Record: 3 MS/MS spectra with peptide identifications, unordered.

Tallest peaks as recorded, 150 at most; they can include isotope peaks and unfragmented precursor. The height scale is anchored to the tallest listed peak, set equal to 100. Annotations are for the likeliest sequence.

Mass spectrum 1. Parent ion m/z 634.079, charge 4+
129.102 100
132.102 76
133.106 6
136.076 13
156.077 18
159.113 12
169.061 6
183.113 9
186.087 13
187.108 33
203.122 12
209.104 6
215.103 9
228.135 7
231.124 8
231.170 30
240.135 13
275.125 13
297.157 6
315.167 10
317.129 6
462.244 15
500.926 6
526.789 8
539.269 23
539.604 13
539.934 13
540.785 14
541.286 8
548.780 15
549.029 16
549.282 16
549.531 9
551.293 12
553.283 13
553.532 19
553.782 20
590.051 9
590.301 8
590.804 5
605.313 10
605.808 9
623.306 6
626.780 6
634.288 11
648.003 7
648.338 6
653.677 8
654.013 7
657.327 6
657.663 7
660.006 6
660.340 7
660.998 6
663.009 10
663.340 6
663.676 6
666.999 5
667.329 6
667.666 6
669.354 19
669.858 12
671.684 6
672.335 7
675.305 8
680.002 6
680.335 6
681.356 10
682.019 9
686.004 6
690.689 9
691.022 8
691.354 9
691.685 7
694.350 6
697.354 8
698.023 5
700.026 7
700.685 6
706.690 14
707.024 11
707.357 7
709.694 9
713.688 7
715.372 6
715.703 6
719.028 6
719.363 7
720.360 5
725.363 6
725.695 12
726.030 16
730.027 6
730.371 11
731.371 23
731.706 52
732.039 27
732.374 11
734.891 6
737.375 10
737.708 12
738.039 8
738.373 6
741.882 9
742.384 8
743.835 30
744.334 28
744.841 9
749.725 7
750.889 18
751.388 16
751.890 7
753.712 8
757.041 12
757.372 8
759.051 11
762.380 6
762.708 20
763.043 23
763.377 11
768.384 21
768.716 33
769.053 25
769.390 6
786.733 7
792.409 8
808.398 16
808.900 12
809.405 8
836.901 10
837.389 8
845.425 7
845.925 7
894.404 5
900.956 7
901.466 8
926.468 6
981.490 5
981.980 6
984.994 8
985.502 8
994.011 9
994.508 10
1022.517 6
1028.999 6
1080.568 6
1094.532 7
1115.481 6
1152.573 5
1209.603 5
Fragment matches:
mz,ion
132.102,y_1 +L
231.170,y_2 +V
215.103,b_2 +DV
551.293,b_5 +KHA
1080.568,b_9
540.785,b_9++
1209.603,b_10 +E
605.313,b_10++
669.354,b_11++ +K
750.889,b_12++ +Y
500.926,b_12+++
808.398,b_13++ +N[+0.9840]
539.269,b_13+++
836.901,b_14++ +G
900.956,b_15++ +K
994.011,b_17++ +SV
663.009,b_17+++
706.690,b_18+++ +M
725.695,b_19+++ +G
768.384,b_20+++ +Q
462.244,b_4-H2O
741.882,b_12-H2O++
984.994,b_17-H2O++
187.108,a_2
317.129,int. MGQ
136.076,Imm-Y
133.106,y_1 iso1
539.604,b_13+++ iso1
539.934,b_13+++ iso2
541.286,b_9++ iso1
663.340,b_17+++ iso1
663.676,b_17+++ iso2
669.858,b_11++ iso1
707.024,b_18+++ iso1
707.357,b_18+++ iso2
726.030,b_19+++ iso1
742.384,b_12-H2O++ iso1
751.388,b_12++ iso1
751.890,b_12++ iso2
768.716,b_20+++ iso1
769.053,b_20+++ iso2
769.390,b_20+++ iso3
808.900,b_13++ iso1
809.405,b_13++ iso2
985.502,b_17-H2O++ iso1
994.508,b_17++ iso1
Suggested sequence: DVKHAKQC[+57.0215]IEKYN[+0.9840]GKSVMGQVL
Estimated probability: 95%
Could also be: nothing close

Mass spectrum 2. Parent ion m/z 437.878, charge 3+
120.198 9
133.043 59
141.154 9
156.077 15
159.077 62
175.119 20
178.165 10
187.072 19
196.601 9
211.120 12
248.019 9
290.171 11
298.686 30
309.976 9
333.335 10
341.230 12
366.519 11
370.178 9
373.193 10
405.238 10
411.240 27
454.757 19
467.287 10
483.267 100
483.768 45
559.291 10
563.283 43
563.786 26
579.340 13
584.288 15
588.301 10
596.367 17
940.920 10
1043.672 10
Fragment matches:
mz,ion
175.119,y_1 +R
596.367,y_5
298.686,y_5++
411.240,y_8++ +GPA
454.757,y_9++ +S
483.267,y_10++ +G
563.283,y_11++ +C[+57.0215]
187.072,b_2 +DA
579.340,y_5-NH3
290.171,y_5-NH3++
159.077,a_2
133.043,Imm-C(cam)
483.768,y_10++ iso1
563.786,y_11++ iso1
Suggested sequence: DAC[+57.0215]GSGPAPPARR
Estimated probability: 99%
Could also be: nothing close

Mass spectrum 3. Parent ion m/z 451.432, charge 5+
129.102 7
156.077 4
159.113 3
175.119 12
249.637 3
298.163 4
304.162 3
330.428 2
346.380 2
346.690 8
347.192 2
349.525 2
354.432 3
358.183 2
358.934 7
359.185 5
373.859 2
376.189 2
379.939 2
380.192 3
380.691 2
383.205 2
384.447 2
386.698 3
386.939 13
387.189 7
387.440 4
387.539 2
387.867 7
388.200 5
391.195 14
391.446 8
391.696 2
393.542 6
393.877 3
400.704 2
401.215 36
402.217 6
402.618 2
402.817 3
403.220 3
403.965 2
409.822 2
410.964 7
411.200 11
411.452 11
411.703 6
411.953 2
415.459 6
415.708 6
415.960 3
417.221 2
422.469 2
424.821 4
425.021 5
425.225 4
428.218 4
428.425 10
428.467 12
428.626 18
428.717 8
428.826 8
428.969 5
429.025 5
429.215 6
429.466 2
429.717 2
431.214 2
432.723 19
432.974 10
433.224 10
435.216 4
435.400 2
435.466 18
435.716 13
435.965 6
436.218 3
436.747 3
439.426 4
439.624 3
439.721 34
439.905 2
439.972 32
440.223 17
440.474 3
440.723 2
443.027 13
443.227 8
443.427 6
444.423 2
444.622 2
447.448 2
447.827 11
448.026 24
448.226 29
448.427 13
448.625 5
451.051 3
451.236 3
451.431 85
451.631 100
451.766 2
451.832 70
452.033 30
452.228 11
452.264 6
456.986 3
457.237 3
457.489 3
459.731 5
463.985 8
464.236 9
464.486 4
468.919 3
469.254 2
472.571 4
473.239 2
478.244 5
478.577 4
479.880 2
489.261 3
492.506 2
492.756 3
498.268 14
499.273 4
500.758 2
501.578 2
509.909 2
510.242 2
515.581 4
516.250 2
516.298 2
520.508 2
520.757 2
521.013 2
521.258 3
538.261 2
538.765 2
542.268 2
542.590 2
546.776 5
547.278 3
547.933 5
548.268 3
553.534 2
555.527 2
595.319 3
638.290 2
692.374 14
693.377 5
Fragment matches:
mz,ion
175.119,y_1 +R
304.162,y_2 +E
401.215,y_3 +P
498.268,y_4 +P
249.637,y_4++
595.319,y_5 +P
298.163,y_5++
692.374,y_6 +P
346.690,y_6++
489.261,y_8++ +RE
546.776,y_9++ +D
468.919,y_11+++ +RR
402.618,y_15^5
428.425,y_16^5 +E
387.867,b_8+++
478.244,b_10+++ +DR
521.258,b_11+++ +E
383.205,y_3-H2O
538.261,y_9-NH3++
447.827,p-H2O^5
448.026,p-NH3^5
451.431,p^5
347.192,y_6++ iso1
388.200,b_8+++ iso1
402.217,y_3 iso1
402.817,y_15^5 iso1
403.220,y_3 iso2
428.626,y_16^5 iso1
428.826,y_16^5 iso2
429.025,y_16^5 iso3
448.226,p-NH3^5 iso1
448.427,p-NH3^5 iso2
448.625,p-NH3^5 iso3
451.631,p^5 iso1
451.832,p^5 iso2
452.033,p^5 iso3
469.254,y_11+++ iso1
478.577,b_10+++ iso1
499.273,y_4 iso1
538.765,y_9-NH3++ iso1
547.278,y_9++ iso1
693.377,y_6 iso1
Suggested sequence: DERYRERRDREPPPPER
Estimated probability: 99%
Could also be: nothing close

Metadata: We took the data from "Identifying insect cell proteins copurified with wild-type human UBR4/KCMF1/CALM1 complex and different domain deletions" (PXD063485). Species: Trichoplusia ni. Sample conditions: strain: High Five cells; material: purified recombinant human UBR4/KCMF1/CALM1 complex with copurified insect proteins; extract: HisTrap affinity and size-exclusion purification. Digestion protease: Asp-N. Instrument: Orbitrap Exploris 480, HCD.